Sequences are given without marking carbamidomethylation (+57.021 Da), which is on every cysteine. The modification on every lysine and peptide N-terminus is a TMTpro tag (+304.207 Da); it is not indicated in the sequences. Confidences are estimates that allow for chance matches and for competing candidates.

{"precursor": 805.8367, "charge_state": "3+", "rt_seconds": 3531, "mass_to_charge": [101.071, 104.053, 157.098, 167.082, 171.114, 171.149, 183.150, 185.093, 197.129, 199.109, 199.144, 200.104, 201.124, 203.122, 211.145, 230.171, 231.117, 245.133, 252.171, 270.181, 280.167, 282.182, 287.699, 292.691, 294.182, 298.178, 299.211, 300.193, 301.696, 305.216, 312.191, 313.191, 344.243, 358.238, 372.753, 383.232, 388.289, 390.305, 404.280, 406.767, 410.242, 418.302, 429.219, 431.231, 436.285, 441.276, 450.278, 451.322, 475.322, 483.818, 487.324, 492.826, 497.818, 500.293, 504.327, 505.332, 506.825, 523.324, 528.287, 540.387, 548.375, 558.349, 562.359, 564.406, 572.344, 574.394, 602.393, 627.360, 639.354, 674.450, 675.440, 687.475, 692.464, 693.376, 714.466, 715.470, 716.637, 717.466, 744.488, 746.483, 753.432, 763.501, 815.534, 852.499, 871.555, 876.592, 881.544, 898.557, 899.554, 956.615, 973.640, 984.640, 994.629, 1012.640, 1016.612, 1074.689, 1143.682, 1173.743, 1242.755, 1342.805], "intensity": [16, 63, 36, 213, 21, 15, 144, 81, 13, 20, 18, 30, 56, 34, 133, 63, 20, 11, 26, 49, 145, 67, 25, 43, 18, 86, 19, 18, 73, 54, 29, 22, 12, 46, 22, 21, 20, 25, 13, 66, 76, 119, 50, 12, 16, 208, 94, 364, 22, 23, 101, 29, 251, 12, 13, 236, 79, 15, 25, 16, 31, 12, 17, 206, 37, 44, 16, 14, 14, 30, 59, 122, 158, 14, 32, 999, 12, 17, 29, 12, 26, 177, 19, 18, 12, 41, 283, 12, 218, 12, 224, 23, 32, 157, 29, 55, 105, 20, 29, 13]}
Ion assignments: Q immonium 101.07; M immonium 104.05; int. SP-CO 157.10; int. SP-H2O 167.08; int. TP-CO 171.11; int. VV-CO 171.15; int. PL-CO 183.15; int. SP 185.09; int. TP 199.11; int. VV 199.14; int. AQ 200.10; int. SL 201.12; int. MV-CO 203.12; int. PL 211.15; int. MV 231.12; int. LM 245.13; int. SPL-H2O 280.17; int. PLA 282.18; int. TPL-H2O 294.18; int. SPL 298.18; int. VVT 300.19; intact tag 305.22; int. TPL 312.19; int. LAQ 313.19; int. TPLA 383.23; a1 390.31; int. PLAQ 410.24; b1 418.30; int. PSLM 429.22; int. SLMV 431.23; y1 451.32; y6++ 487.32; b2 505.33; int. PLAQI 523.32; int. PSLMV 528.29; y2 564.41; a3 574.39; int. PSLMVV 627.36; int. PLPSLM 639.35; y3-H2O 674.45; y3-NH3 675.44; a4 687.48; y3 692.46; b4 715.47; y4-NH3 746.48; y4 763.50; a6 871.56; y5 876.59; b6-H2O 881.54; y14-H2O++ 898.56; b6 899.55; y6-NH3 956.62; y6 973.64; a7 984.64; b7-H2O 994.63; b7 1012.64; y7 1074.69; b8 1143.68; b9 1242.76
Top candidate: LSPLPSLMVVTPLAQIK (firm)
Mods: only the fixed ones; Formula: C100[13C]14H197N21[15N]4O28S; Calculated monoisotopic mass: 2414.4832 Da; Share of listed intensity explained: 77%; Bonds covered: 14 of 16; Protein: BCAS3 microtubule associated cell migration factor (Bcas3, Q8CCN5); Position in protein: 517-533; Stretches of unproven order: P3-L4, P5-S6

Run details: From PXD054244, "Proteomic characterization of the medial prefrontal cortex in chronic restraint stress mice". Origin (species): Mus musculus. For digestion, trypsin was used. Spectra from Orbitrap Fusion Lumos.